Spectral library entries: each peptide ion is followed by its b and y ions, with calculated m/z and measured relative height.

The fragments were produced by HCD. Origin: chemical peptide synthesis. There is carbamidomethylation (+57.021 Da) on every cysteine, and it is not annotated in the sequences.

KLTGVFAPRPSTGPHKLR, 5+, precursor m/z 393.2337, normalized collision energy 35
'175.119': 32 = y1
'242.186': 8 = b2
'277.182': 16 = y4(2+)
'288.203': 19 = y2
'325.708': 18 = y5(2+)
'343.234': 6 = b3
'354.219': 6 = y6(2+)
'383.560': 3 = y10(3+)
'400.255': 39 = b4
'404.743': 4 = y7(2+)
'415.911': 100 = y11(3+)
'416.298': 45 = y3
'438.251': 3 = b13(3+)
'439.590': 53 = y12(3+)
'448.259': 5 = y8(2+)
'488.613': 25 = y13(3+)
'496.785': 19 = y9(2+)
'499.324': 31 = b5
'553.357': 36 = y4
'574.836': 3 = y10(2+)
'623.362': 56 = y11(2+)
'628.362': 2 = b12(2+)
'646.392': 8 = b6
'650.410': 9 = y5
'658.881': 18 = y12(2+)
'707.431': 6 = y6
'732.415': 1 = y13(2+)
'808.479': 2 = y7
'895.511': 3 = y8
'992.564': 12 = y9

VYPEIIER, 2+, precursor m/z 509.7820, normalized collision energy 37
'175.119': 40 = y1
'263.139': 4 = b2
'304.162': 6 = y2
'378.716': 26 = y6(2+)
'417.246': 18 = y3
'530.330': 57 = y4
'659.372': 56 = y5
'756.425': 100 = y6
'919.488': 4 = y7

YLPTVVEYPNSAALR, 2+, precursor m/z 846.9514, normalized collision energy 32
'175.119': 17 = y1
'277.155': 13 = b2
'288.203': 3 = y2
'359.240': 5 = y3
'364.706': 2 = y7(2+)
'430.277': 2 = y4
'446.238': 3 = y8(2+)
'517.309': 4 = y5
'560.293': 4 = y10(2+)
'574.324': 2 = b5
'631.352': 4 = y6
'708.878': 11 = y13(2+)
'728.405': 100 = y7
'802.435': 2 = b7
'891.468': 73 = y8
'1020.511': 81 = y9
'1119.579': 92 = y10
'1218.648': 30 = y11
'1319.695': 15 = y12
'1416.748': 26 = y13

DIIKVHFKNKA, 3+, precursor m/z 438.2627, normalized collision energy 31
'218.150': 6 = y2
'229.118': 21 = b2
'304.182': 8 = y5(2+)
'332.193': 8 = y3
'342.202': 2 = b3
'353.716': 2 = b6(2+)
'372.711': 10 = y6(2+)
'422.245': 12 = y7(2+)
'427.250': 1 = b7(2+)
'460.288': 10 = y4
'486.293': 40 = y8(2+)
'491.298': 2 = b8(2+)
'542.835': 100 = y9(2+)
'548.319': 2 = b9(2+)
'569.366': 3 = b5
'599.377': 2 = y10(2+)
'607.356': 16 = y5
'706.425': 3 = b6
'744.415': 18 = y6
'843.484': 15 = y7
'971.578': 1 = y8

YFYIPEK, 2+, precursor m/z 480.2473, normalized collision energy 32
'147.113': 8 = y1
'276.155': 5 = y2
'311.139': 15 = b2
'373.208': 100 = y3
'474.202': 2 = b3
'486.292': 9 = y4
'649.356': 16 = y5
'796.424': 10 = y6

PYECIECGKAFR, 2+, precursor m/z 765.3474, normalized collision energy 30
'175.119': 25 = y1
'261.123': 57 = b2
'322.187': 12 = y2
'390.166': 49 = b3
'393.224': 24 = y3
'550.197': 33 = b4
'570.768': 20 = y9(2+)
'578.341': 26 = y5
'635.289': 60 = y10(2+)
'716.821': 72 = y11(2+)
'738.372': 52 = y6
'867.414': 92 = y7
'980.498': 49 = y8
'1140.529': 85 = y9
'1269.571': 100 = y10
'1432.635': 21 = y11